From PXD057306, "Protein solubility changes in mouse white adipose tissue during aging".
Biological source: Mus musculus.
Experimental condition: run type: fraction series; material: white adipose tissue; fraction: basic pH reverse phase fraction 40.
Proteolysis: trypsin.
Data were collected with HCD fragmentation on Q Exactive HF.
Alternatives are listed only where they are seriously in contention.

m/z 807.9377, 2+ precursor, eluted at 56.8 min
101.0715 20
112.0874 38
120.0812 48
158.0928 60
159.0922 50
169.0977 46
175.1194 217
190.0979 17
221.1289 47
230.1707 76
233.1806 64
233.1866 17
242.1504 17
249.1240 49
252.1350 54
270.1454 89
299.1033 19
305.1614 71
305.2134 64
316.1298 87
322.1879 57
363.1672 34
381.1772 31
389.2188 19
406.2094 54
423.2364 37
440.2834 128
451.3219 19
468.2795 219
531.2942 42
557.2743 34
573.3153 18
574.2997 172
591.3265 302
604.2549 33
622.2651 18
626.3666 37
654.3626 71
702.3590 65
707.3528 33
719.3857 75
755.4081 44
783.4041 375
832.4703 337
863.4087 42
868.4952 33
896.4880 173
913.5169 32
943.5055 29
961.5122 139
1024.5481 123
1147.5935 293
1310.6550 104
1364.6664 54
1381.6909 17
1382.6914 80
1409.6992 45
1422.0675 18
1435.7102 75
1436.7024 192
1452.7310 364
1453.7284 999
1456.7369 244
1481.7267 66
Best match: [TMTpro]-YWEIQPATFR
Confidence: 0.99
Modifications: a TMTpro tag on the N-terminus | Share of listed intensity explained: 58% | Bond coverage: 8 of 9 | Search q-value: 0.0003 | Organism: Mus musculus | Order not fixed by the main ion series: P6-A7
Ion assignments: 175.1194 is y(1) +R, 322.1879 is y(2) +F, 423.2364 is y(3) +T, 591.3265 is y(5) +PA, 719.3857 is y(6) +Q, 832.4703 is y(7) +I, 961.5122 is y(8) +E, 1147.5935 is y(9) +W, 574.2997 is y(9)^2, 468.2795 is b(1) +[TMTpro]-Y, 654.3626 is b(2) +W, 783.4041 is b(3) +E, 896.4880 is b(4) +I, 1024.5481 is b(5) +Q, 158.0928 is y(1)-NH3, 305.1614 is y(2)-NH3, 406.2094 is y(3)-NH3, 573.3153 is y(5)-H2O, 702.3590 is y(6)-NH3, 943.5055 is y(8)-H2O, 440.2834 is a(1), 626.3666 is a(2), 755.4081 is a(3), 868.4952 is a(4), 169.0977 is int. PA, 221.1289 is int. TF-CO, 242.1504 is int. IQ, 249.1240 is int. TF, 252.1350 is int. PAT-H2O, 270.1454 is int. PAT, 316.1298 is int. WE, 557.2743 is int. WEIQ, 101.0715 is Q immonium, 112.0874 is R-NH3 immonium, 120.0812 is F immonium, 159.0922 is W immonium, 305.2134 is tag ion